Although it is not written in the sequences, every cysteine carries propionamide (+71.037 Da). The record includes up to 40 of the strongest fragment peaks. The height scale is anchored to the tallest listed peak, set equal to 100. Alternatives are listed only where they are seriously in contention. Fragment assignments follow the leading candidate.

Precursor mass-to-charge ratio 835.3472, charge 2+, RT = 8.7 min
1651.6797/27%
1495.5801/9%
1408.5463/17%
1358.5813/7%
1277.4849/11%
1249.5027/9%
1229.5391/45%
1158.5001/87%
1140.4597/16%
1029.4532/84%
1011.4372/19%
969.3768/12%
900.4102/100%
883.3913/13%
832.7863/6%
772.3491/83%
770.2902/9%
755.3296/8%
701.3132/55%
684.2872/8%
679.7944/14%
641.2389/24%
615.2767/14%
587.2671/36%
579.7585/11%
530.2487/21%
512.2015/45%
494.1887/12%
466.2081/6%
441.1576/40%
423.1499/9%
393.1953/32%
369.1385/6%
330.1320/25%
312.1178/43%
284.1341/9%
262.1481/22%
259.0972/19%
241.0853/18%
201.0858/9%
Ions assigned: 201.0858 internal AE, 262.1481 y2, 312.1178 b3, 330.1320 internal AEE, 393.1953 y3, 423.1499 b4-H2O, 441.1576 b4, 494.1887 b5-H2O, 512.2015 b5, 530.2487 y4, 579.7585 y10 2+, 587.2671 y5, 615.2767 y11 2+, 641.2389 b6, 679.7944 y12 2+, 684.2872 y6-NH3, 701.3132 y6, 755.3296 y7-NH3, 770.2902 b7, 772.3491 y7, 883.3913 y8-NH3, 900.4102 y8, 969.3768 b9, 1011.4372 y9-H2O, 1029.4532 y9, 1140.4597 b11, 1158.5001 y10, 1229.5391 y11, 1249.5027 a12, 1277.4849 b12, 1358.5813 y12, 1408.5463 b13, 1495.5801 b14
Interpretation: (pyro)-QAEEAEEQANGHMSR, 0.99
Modifications: cyclisation to pyroglutamate on the N-terminus | Chemical formula: C65H100N22O28S | Precursor error: +0.0 ppm | Explained intensity: 91% | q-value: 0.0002 | Observed mass: 1668.680 Da | Order taken from the database: Q1-E3

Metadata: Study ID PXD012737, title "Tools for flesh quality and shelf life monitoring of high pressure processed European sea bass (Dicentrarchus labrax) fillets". Sample organism: Dicentrarchus labrax. Experimental condition: run type: pooled QC. Proteolysis: trypsin. Recorded on TripleTOF 5600.